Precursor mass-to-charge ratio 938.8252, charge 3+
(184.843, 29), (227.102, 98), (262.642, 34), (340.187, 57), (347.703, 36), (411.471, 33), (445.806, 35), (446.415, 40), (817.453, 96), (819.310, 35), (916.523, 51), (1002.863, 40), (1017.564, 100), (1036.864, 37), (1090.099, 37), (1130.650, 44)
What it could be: {"ASGNEQQADALLPELFLTVNAISSGLR": "about even, 60%"}
Measured neutral mass: 2813.454 Da
Identified fragments: 817.453 is y8 | 916.523 is y9 | 1017.564 is y10 | 1130.650 is y11 | 340.187 is internal-LPE

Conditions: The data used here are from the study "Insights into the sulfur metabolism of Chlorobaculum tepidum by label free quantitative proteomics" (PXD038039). The origin of the sample is Chlorobaculum tepidum TLS. The sample: material: whole cell lysate; time: 20 hours post incubation. The digest was prepared with trypsin. Note that fragmentation was by HCD.